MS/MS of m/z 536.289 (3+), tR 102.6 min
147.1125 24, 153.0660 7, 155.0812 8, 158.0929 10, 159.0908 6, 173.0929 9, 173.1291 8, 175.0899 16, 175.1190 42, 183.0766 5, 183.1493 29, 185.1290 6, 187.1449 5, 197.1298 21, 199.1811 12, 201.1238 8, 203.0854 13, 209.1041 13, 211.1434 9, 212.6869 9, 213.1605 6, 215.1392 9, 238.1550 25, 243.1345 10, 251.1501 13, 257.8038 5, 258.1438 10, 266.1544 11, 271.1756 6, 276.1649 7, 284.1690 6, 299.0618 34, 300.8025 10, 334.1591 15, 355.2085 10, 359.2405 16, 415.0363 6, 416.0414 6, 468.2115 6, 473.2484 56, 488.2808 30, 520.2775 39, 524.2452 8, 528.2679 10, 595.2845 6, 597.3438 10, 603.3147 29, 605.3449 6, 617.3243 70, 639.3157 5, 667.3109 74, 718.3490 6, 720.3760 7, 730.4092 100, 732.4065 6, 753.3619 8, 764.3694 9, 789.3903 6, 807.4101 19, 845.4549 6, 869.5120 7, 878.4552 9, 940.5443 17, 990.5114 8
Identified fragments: 175.1190 is y1 +R; 359.2405 is y3 +AL; 488.2808 is y4 +E; 617.3243 is y5 +E; 730.4092 is y6 +L; 940.5443 is y8 +PL; 520.2775 is b4; 667.3109 is b5 +M(ox); 334.1591 is b5(2+); 764.3694 is b6 +P; 158.0929 is y1-NH3; 271.1756 is y2-NH3; 211.1434 is b2-NH3; 603.3147 is b5-CH4SO; 639.3157 is a5; 185.1290 is internal AL; 215.1392 is internal LE-CO; 243.1345 is internal LE
Candidate peptides:
- KVEYM(ox)PLLEEALR, probability 0.99
PTMs: oxidation on M5
Share of listed intensity explained: 48%
Neutral mass: 1605.845 Da

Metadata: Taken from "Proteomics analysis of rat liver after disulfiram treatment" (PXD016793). Organism of origin: Rattus norvegicus. The study asks how long-term dietary disulfiram changes the liver proteome in relation to its anti-obesity effects. Male Sprague-Dawley rats were fed standard diet alone or supplemented with a low or high dose of disulfiram for 12 weeks (8 per group). Livers were analysed by label-free proteomics. The sample: strain: Sprague-Dawley; material: liver; treatment: disulfiram; dose: 100 mg/kg body weight; medium: standard diet; time: 12 weeks. Digestion protease: trypsin. Tandem mass spectra were obtained on Q Exactive by means of HCD fragmentation.